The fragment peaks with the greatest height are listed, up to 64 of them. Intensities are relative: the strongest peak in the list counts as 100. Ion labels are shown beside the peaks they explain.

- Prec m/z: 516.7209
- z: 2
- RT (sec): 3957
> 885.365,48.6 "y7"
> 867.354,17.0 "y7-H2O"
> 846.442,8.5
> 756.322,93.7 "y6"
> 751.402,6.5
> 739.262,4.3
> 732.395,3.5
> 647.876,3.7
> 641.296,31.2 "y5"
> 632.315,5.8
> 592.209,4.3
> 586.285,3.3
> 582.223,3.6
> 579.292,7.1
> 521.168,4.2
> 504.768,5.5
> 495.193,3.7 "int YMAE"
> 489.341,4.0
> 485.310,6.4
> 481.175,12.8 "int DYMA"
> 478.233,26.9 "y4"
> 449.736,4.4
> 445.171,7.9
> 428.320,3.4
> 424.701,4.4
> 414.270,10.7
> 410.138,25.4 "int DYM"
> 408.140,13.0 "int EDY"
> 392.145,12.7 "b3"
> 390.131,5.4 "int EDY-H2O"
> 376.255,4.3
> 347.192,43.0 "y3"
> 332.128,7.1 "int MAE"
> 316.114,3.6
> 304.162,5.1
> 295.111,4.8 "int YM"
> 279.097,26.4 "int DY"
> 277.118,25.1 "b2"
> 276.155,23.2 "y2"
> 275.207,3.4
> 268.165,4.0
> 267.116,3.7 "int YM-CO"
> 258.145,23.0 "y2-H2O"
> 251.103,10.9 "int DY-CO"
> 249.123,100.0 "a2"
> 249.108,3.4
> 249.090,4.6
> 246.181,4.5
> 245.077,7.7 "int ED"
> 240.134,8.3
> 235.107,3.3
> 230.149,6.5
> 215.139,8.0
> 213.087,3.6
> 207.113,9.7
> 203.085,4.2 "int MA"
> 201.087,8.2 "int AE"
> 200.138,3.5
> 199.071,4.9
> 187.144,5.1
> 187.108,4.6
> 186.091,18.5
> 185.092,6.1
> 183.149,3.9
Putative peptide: FEDYMAEK
Match confidence: 99%
Modified residues: none
Elemental formula: C46H65N9O16S
Monoisotopic mass: 1031.4270 Da
Matched intensity: 72%
Backbone bonds with an ion: 6 of 7
Protein: Glycogen phosphorylase family protein (CT1596, Q8KC30)
Position in protein: 73-80
Species: Chlorobaculum tepidum
Precursor neutral mass: 1031.427 Da
Residues the ladder does not order: E7-K8

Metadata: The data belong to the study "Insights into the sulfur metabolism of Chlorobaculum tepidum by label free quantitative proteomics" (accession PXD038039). Source organism: Chlorobaculum tepidum TLS. Recorded for this sample: material: whole cell lysate; time: 20 hours post incubation. Digested with trypsin. Spectra were acquired by HCD fragmentation.